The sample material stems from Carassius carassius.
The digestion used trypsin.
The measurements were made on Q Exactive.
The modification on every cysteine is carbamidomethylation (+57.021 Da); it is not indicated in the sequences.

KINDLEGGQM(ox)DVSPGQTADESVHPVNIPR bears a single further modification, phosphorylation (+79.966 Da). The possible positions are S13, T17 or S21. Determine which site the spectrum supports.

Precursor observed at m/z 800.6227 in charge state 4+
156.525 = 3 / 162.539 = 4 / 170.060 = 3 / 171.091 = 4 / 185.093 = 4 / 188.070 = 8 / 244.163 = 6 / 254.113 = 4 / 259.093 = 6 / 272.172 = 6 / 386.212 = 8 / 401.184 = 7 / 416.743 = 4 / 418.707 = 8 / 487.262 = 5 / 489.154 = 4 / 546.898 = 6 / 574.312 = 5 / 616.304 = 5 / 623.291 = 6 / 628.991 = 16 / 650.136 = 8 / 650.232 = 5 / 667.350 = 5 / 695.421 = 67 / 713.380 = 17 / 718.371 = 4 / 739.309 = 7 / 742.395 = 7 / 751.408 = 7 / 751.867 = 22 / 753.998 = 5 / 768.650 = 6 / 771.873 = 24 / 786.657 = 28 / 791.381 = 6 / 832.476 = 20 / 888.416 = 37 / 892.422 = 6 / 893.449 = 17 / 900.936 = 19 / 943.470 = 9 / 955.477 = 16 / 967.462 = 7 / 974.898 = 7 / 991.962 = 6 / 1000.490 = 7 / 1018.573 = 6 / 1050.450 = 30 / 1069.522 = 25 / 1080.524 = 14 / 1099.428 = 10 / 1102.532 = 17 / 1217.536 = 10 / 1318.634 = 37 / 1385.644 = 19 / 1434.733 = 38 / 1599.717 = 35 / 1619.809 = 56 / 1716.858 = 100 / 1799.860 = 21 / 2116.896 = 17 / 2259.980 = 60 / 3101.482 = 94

Evidence: y13 at 1434.733, y15 at 1619.809 and y16 at 1716.858. Fits S13. Does not fit T17. Localization to S13 is in line with y13 at 1434.733, y15 at 1619.809 and y16 at 1716.858; localization to S21 is not. The modification is placed on S13, which gives KINDLEGGQM(ox)DVS(ph)PGQTADESVHPVNIPR.

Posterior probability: 0.98
Assignments: y2 (272.17), y6 (695.42), y7 (832.48), y7(2+) (416.74), y9 (1018.57), y10(2+) (574.31), y12(2+) (667.35), y13 (1434.73), y15 (1619.81), y16 (1716.86), y18(2+) (991.96), b6 (713.38), b9 (955.48), b10 (1102.53), b11 (1217.54), y17-98(2+) (893.45), y19-98(2+) (1000.49), b13-98 (1385.64)